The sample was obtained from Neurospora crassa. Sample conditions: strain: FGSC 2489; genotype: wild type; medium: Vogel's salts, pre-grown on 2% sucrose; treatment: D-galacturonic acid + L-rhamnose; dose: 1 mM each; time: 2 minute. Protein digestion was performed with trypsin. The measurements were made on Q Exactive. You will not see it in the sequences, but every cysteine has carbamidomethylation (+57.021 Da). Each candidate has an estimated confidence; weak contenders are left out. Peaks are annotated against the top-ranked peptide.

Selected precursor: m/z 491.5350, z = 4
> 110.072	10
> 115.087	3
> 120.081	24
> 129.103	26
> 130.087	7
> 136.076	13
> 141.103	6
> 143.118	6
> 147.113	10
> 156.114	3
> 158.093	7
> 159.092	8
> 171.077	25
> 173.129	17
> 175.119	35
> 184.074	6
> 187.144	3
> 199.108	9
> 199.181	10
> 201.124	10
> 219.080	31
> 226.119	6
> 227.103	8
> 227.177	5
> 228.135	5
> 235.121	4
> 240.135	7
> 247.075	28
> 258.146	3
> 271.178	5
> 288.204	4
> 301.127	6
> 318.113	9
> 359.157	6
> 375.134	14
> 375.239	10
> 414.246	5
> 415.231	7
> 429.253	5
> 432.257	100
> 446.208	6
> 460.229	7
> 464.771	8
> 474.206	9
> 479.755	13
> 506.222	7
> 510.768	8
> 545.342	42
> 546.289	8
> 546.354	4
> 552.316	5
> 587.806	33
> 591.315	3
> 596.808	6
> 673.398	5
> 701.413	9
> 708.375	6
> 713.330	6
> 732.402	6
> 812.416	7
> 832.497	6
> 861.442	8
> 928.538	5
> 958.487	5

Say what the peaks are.
110.072 H immonium; 158.093 y1-NH3; 173.129 internal-SI-CO; 175.119 y1; 199.181 internal-LL-CO; 201.124 internal-SI; 219.080 a2; 227.177 internal-LL; 228.135 internal-AGV; 235.121 internal-PH; 240.135 internal-IGS-H2O; 247.075 b2; 258.146 internal-IGS; 271.178 y2-NH3; 288.204 y2; 318.113 b3; 375.134 b4; 375.239 y3; 414.246 y4-H2O; 415.231 y4-NH3; 432.257 y4; 446.208 a5; 474.206 b5; 510.768 b10++; 545.342 y5; 546.289 b11++; 587.806 b12-H2O++; 596.808 b12++

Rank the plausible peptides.
DMAGVLKPHAATLLIGSIR, probability 0.99

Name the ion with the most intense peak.
You are looking at y4 at m/z 432.257, which corresponds to the last 4 residues (GSIR), charge 1+.

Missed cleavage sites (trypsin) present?
No.

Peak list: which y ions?
y1, y2, y3, y4 and y5.

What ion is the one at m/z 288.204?
The peak at m/z 288.204 is y2: the last 2 residues (IR), charge 1+.